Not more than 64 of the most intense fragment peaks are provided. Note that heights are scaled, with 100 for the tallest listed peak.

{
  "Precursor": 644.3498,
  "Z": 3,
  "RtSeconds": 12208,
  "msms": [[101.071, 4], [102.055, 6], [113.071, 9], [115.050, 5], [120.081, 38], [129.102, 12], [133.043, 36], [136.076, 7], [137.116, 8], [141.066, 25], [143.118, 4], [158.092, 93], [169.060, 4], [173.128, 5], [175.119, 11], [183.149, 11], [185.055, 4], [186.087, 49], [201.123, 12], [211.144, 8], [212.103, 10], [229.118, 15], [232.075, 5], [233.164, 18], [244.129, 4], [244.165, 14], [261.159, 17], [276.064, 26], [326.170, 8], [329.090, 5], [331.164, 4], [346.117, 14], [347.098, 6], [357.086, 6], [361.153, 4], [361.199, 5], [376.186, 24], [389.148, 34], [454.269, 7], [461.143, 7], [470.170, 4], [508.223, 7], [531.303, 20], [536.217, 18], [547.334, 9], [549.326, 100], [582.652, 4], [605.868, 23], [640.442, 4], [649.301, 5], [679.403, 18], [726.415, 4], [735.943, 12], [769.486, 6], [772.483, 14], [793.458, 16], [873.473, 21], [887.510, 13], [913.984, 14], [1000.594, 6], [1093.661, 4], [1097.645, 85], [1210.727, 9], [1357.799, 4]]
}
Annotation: 175.119 y(1) +R, 361.199 y(2) +W, 531.303 y(4) +GL, 772.483 y(6) +KL, 887.510 y(7) +D, 1000.594 y(8) +L, 1097.645 y(9) +P, 549.326 y(9)^2+, 1210.727 y(10) +I, 605.868 y(10)^2+, 1357.799 y(11) +F, 679.403 y(11)^2+, 735.943 y(12)^2+ +L, 793.458 y(13)^2+ +D, 873.473 y(14)^2+ +C[Carbamidomethyl], 582.652 y(14)^3+, 186.087 b(2) +NA, 346.117 b(3) +C[Carbamidomethyl], 461.143 b(4) +D, 169.060 b(2)-17, 329.090 b(3)-17, 158.092 a(2), 183.149 int. IP-28, 201.123 int. DL-28, 211.144 int. IP, 229.118 int. DL, 232.075 int. AC[Carbamidomethyl], 233.164 int. LF-28, 244.129 int. DK, 261.159 int. LF, 276.064 int. C[Carbamidomethyl]D, 326.170 int. PLD, 376.186 int. DLF, 389.148 int. C[Carbamidomethyl]DL, 454.269 int. PLDK, 536.217 int. C[Carbamidomethyl]DLF, 120.081 immonium F, 133.043 immonium C(cam)
Shortlist:
1) NAC[Carbamidomethyl]DLFIPLDKLGLWR (confidence 0.99)
Modified residues: carbamidomethylation on C3 | Precursor error: +7.3 ppm | Intensity explained: 81% | Backbone bonds with an ion: 12 of 15 | Protein match: Peroxisomal membrane protein 11B (PEX11B, O96011) | Taxon: Homo sapiens | Precursor neutral mass: 1930.028 Da | Residues whose order the peaks leave open: N1-A2, K11-L12, G13-L14

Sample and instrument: The sample derives from Homo sapiens. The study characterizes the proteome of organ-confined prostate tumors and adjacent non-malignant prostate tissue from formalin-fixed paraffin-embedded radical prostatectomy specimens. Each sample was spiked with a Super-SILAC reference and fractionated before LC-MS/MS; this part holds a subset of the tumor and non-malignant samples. Conditions of this sample: material: prostate tissue (FFPE radical prostatectomy); extract: whole cell protein extract, SAX fractionated; method: Super-SILAC spike-in reference, Q Exactive. Enzymatic digestion was performed using trypsin. MS2 fragmentation method: HCD.